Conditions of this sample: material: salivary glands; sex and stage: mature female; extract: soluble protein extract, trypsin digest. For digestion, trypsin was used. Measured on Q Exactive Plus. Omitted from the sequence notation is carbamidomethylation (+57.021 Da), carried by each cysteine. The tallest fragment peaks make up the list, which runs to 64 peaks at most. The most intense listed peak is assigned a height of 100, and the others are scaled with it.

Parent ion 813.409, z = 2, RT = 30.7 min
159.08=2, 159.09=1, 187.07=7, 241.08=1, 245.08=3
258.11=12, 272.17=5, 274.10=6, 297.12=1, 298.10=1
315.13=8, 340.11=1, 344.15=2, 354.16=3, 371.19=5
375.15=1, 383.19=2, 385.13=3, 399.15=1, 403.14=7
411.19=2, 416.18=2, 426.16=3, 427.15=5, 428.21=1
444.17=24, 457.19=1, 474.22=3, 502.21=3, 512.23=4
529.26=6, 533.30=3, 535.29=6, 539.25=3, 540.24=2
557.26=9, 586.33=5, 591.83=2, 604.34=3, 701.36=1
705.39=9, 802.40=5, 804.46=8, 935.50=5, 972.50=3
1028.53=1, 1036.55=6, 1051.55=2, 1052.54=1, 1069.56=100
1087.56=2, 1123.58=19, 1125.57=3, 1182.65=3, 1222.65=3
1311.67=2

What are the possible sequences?
GEQEIPGLTDNTVPR
Reliability: firm
Other possibilities: none found

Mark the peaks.
y10 1069.56, b4 444.17, int. EQ 258.11, b5 557.26, b3 315.13, b2 187.07, a5 529.26, y10²⁺ 535.29, y7 802.40, int. QEI 371.19, y2 272.17, y5 586.33, b4-NH3 427.15, y9 972.50, y11 1182.65, b5-H2O 539.25, b4-H2O 426.16, a4 416.18, a2 159.08, y10-H2O 1051.55, y11²⁺ 591.83, y10-NH3 1052.54, b3-H2O 297.12, b3-NH3 298.10, y6 701.36

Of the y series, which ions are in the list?
y2, y5, y6, y7, y9, y10 and y11.